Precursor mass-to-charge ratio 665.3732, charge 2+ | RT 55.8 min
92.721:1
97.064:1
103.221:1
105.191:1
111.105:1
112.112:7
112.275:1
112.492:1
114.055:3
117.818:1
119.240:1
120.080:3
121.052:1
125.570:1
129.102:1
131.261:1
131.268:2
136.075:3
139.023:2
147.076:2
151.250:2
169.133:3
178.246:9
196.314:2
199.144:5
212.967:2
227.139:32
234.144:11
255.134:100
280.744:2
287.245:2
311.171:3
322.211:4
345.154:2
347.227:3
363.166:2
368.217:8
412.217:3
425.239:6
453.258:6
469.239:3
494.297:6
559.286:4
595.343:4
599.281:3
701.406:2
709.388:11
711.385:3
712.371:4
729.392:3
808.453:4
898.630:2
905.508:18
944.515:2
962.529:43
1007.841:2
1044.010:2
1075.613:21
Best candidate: [+26.0157]-IDIGPVNTFISK
Probability: 0.85
Modifications: an acetaldehyde adduct on the N-terminus
Monoisotopic mass: 1328.7340 Da
Explained intensity: 79%
Bond coverage: 9 of 11
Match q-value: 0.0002
Stretches of unproven order: I1-D2, S11-K12
Ion assignments:
112.112: a1
120.080: imm F
129.102: y1-H2O
227.139: a2
234.144: y2
255.134: b2
311.171: internal PVN
345.154: internal NTF-H2O
347.227: y3
363.166: internal NTF
368.217: b3
412.217: internal PVNT
425.239: b4
453.258: y8^2+
494.297: y4
559.286: internal PVNTF
595.343: y5
709.388: y6
808.453: y7
905.508: y8
944.515: y9-H2O
962.529: y9
1075.613: y10

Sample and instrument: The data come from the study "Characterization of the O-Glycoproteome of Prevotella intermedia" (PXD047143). The origin of the sample is Prevotella intermedia ATCC 25611 = DSM 20706. Recorded for this sample: strain: ATCC 25611. The proteins were cleaved with trypsin. Spectra from Orbitrap Fusion Lumos.